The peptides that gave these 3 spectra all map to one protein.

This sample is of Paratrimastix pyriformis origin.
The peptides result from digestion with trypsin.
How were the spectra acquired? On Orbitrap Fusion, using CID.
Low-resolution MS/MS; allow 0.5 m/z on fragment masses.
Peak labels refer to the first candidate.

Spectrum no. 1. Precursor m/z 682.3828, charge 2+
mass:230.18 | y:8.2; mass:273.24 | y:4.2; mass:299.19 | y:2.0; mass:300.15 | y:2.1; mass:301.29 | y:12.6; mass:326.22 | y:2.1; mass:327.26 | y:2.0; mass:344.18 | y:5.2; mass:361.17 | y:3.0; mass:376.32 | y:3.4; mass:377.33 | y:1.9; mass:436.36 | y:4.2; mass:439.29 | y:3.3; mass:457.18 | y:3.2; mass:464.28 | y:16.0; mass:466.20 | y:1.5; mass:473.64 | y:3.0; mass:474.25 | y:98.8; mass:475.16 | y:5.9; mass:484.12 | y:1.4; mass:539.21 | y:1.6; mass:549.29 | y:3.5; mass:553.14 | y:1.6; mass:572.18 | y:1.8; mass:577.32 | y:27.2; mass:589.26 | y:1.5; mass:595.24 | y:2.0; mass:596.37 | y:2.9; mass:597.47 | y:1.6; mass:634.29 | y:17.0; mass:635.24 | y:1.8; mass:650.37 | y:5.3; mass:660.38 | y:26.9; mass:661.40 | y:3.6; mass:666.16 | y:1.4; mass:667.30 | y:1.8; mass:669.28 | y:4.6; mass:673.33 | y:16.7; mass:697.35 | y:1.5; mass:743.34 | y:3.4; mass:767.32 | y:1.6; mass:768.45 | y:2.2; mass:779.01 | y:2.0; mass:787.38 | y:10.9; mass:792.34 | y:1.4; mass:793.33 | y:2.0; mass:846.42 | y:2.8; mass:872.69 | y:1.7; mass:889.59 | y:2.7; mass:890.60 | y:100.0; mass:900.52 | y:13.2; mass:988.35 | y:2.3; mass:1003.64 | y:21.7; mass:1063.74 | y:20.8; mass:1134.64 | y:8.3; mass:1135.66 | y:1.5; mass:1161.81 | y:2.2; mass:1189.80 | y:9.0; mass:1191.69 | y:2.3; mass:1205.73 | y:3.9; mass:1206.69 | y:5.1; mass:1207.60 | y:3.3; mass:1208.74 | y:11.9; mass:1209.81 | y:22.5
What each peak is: a1 = 273.24; b1 = 301.29; y2 = 361.17; a2 = 436.36; y3-17 = 457.18; b2 = 464.28; y3 = 474.25; y3+i = 475.16; a3 = 549.29; b3 = 577.32; a4 = 650.37; b4-18 = 660.38; b4-18+i = 661.40; y5-17 = 669.28; prec-18^2 = 673.33; y6 = 787.38; b6 = 890.60; y7 = 900.52; b7 = 1003.64; y8 = 1063.74; b8 = 1189.80
Sequence: [TMT6plex]-AYLTPDLWR
Reliability: 99%

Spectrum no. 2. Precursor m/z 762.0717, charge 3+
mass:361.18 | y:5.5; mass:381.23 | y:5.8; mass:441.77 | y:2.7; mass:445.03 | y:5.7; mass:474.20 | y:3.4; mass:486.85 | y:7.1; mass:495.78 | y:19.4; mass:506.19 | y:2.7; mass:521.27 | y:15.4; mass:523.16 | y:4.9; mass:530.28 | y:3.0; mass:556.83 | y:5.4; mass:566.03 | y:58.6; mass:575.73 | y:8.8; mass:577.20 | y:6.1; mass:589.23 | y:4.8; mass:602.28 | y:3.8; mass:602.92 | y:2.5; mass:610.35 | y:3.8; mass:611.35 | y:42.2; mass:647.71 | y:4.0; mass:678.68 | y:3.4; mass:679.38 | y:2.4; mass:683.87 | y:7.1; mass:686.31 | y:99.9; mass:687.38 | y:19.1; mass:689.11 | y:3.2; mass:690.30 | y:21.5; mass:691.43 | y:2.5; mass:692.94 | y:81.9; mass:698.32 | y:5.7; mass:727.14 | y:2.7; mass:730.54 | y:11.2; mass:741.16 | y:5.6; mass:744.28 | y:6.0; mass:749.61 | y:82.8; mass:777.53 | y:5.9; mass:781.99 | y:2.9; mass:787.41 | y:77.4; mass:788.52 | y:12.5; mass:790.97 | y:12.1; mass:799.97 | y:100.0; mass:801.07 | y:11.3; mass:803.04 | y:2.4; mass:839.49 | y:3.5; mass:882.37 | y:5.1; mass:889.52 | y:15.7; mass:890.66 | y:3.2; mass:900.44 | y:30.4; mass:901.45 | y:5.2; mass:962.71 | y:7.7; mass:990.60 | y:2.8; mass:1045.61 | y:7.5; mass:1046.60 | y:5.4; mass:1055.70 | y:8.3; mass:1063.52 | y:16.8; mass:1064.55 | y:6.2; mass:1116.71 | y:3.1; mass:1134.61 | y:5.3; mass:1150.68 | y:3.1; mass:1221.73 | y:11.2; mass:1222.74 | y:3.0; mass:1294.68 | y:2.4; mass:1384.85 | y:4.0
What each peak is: y2 = 361.18; y3 = 474.20; b7^2 = 495.78; b2 = 506.19; b8^2 = 575.73; b3 = 577.20; y4 = 589.23; b9-18^2 = 602.28; b9^2 = 611.35; y10^2 = 647.71; b10-18^2 = 683.87; y5 = 686.31; y5+i = 687.38; b4 or y11-17^2 = 690.30; b10^2 = 692.94; y11^2 = 698.32; b11^2 = 749.61; y6 = 787.41; y6+i = 788.52; b12-18^2 = 790.97; b12^2 = 799.97; b13-18^2 = 839.49; y7-18 = 882.37; b6 = 889.52; b6+i = 890.66; y7 = 900.44; y7+i = 901.45; b7 = 990.60; b16^2 = 1055.70; y8 = 1063.52; y8+i = 1064.55; y9 = 1134.61; b8 = 1150.68; b9 = 1221.73; b9+i = 1222.74; y10 = 1294.68
Sequence: [TMT6plex]-YLALAQTC[Carbamidomethyl]AYLTPDLWR
Reliability: 99%

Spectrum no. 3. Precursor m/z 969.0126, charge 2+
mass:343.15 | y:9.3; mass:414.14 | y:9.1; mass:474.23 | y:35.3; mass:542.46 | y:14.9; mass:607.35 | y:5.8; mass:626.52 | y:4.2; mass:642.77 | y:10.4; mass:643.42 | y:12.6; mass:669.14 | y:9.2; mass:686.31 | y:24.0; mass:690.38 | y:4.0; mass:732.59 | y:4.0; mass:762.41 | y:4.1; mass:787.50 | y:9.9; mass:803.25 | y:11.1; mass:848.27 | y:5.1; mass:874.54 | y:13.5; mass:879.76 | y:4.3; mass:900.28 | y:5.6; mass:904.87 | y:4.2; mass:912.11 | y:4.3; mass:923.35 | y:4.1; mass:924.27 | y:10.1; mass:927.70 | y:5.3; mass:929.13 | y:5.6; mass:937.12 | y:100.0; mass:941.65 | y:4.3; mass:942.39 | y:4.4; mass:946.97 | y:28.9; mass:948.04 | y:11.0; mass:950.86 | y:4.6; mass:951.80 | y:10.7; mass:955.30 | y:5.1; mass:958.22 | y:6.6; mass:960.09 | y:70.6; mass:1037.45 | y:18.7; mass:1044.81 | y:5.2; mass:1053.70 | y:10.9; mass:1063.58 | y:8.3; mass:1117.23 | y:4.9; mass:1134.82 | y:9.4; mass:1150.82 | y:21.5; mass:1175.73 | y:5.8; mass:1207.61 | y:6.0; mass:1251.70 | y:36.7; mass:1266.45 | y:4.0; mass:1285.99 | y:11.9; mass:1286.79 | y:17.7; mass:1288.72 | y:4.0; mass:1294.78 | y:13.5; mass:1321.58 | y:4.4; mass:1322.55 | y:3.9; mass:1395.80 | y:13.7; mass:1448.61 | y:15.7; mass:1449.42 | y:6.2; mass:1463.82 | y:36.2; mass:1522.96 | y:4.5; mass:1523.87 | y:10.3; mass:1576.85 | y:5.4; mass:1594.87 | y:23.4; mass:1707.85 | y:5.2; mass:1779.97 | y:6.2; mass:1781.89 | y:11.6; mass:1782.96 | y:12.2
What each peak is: b1 or y2-18 = 343.15; b2 = 414.14; y3 = 474.23; b3 = 542.46; b4-17 = 626.52; b4 = 643.42; y5 = 686.31; y12^2 = 762.41; y6 = 787.50; b5 = 803.25; b6 = 874.54; prec-18^2 = 960.09; b7 = 1037.45; y8 = 1063.58; y9 = 1134.82; b8 = 1150.82; b9 = 1251.70; y10 = 1294.78; y11 = 1395.80; b11 = 1463.82; y12 = 1523.87; y13 = 1594.87
Sequence: [TMT6plex]-LAQTC[Carbamidomethyl]AYLTPDLWR
Reliability: 99%

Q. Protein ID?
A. Small ribosomal subunit protein uS5 (PAPYR_3438, A0ABQ9YN29).

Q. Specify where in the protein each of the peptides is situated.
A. YLALAQTCAYLTPDLWR (232-248), LAQTCAYLTPDLWR (235-248), AYLTPDLWR (240-248).

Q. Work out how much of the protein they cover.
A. covered=17; length=270 residues; coverage=6%